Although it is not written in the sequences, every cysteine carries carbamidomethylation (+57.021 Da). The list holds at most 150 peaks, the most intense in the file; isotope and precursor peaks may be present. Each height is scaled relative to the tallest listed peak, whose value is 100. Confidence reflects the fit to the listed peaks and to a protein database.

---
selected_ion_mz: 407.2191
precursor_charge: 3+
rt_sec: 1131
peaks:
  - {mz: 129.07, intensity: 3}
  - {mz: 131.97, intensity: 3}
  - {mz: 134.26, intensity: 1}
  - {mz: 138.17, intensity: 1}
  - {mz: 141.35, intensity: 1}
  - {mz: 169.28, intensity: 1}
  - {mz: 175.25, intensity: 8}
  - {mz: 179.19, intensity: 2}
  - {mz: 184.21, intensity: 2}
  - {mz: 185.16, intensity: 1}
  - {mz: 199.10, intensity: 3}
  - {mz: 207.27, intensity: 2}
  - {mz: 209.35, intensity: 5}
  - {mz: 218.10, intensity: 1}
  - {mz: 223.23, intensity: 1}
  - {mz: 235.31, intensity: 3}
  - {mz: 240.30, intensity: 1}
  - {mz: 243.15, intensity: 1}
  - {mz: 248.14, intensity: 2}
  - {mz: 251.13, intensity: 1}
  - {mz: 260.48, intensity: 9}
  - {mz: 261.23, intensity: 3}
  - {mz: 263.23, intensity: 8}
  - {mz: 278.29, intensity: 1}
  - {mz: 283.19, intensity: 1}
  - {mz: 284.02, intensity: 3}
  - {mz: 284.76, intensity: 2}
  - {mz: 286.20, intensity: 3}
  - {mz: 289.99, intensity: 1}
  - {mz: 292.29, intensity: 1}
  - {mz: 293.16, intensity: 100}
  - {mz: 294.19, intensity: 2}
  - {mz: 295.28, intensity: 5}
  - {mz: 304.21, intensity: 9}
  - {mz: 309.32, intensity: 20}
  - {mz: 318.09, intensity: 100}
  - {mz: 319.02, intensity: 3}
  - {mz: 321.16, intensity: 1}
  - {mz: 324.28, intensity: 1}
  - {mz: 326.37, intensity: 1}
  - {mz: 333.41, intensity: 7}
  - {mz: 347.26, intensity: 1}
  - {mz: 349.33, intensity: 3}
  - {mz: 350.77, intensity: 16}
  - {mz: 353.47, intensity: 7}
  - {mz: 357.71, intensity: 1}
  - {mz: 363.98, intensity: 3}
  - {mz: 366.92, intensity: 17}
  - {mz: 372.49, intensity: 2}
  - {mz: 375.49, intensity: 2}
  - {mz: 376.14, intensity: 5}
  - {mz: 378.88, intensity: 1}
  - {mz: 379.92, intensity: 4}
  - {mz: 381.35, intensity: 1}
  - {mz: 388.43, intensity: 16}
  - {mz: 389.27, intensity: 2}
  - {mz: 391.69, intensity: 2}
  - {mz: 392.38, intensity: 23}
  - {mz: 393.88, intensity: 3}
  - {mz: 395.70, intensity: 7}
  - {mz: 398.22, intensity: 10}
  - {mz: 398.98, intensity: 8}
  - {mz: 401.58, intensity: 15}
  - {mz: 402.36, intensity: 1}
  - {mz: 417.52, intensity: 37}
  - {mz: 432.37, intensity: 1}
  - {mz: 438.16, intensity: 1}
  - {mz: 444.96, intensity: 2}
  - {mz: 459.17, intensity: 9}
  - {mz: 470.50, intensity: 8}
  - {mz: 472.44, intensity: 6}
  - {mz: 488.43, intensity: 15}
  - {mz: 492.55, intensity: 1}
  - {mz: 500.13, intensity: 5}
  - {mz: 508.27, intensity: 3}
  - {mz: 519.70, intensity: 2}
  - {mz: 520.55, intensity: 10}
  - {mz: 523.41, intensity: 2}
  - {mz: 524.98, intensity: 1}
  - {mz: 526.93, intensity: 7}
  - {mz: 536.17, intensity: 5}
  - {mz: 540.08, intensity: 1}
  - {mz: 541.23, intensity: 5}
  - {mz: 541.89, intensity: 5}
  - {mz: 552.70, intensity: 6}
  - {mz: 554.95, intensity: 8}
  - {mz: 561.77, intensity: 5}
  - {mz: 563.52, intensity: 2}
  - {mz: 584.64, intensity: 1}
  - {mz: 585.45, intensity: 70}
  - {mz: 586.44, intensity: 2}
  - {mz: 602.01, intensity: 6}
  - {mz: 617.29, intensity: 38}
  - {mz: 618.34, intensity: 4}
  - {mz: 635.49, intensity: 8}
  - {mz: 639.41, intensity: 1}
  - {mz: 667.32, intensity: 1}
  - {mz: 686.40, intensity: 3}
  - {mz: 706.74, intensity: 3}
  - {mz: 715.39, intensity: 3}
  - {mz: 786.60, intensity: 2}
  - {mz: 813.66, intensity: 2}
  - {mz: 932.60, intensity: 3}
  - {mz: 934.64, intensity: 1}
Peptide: HPDGLDPTVLR
P(correct): 99%
Other candidates: -
Modifications: none
Chemical formula: C53H86N16O17
Calculated monoisotopic mass: 1218.6357 Da
Matched intensity: 56%
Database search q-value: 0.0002
Precursor neutral mass: 1218.635 Da
Order taken from the database: D3-L5
What each peak is: 175.25: y1; 235.31: b2; 293.16: y5++; 309.32: b6-H2O++; 318.09: b6++; 350.77: y6++; 366.92: b7++; 401.58: precursor-H2O+++; 417.52: b8++; 470.50: y4-H2O; 488.43: y4; 523.41: b10++; 541.89: y10++; 585.45: y5; 586.44: y5 M+1; 635.49: b6; 932.60: b9

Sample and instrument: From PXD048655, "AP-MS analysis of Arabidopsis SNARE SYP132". Sample organism: Arabidopsis thaliana. Proteins were cut into peptides with trypsin. The instrument in this experiment was LTQ Orbitrap Elite; ions were fragmented by CID. Fragment masses are of low resolution, good to about 0.5 m/z.